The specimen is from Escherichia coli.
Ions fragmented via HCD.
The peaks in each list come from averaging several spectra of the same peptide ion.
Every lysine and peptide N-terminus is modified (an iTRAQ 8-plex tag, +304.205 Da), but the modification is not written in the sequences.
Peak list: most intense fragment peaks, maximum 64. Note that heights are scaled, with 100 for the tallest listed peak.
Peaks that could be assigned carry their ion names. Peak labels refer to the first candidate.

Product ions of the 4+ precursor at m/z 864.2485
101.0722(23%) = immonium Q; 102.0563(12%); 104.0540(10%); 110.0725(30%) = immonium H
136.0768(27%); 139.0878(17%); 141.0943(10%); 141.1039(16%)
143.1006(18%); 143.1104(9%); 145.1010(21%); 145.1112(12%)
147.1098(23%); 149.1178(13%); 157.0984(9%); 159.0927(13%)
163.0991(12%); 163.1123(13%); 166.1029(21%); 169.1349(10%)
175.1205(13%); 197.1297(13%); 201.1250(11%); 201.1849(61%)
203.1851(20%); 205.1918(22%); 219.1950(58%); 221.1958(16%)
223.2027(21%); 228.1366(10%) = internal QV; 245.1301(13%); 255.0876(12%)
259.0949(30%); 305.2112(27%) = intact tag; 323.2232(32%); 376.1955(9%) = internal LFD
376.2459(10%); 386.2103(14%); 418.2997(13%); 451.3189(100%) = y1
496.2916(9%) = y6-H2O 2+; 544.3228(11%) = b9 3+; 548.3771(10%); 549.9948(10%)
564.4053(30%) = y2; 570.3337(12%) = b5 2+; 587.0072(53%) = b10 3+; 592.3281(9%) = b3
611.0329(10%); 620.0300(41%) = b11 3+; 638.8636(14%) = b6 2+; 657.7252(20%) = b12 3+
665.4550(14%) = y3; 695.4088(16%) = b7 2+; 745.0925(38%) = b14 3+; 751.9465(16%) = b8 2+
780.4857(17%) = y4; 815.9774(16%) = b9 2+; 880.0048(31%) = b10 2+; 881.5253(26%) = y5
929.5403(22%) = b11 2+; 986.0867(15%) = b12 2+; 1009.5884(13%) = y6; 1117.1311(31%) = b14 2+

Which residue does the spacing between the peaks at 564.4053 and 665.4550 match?
The gap is 101.0497, which matches threonine (T), residue mass 101.0477.

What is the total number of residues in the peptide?
22 residues.

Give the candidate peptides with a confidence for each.
ATDKDHLLQQVLFDLVQTDTIK 99%

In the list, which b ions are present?
b3, b5, b6, b7, b8, b9, b10, b11, b12 and b14.

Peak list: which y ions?
y1, y2, y3, y4, y5 and y6.

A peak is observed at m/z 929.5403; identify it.
Ion: b11 2+. m/z: 929.5403. Corresponds to the first 11 residues (ATDKDHLLQQV), charge 2+.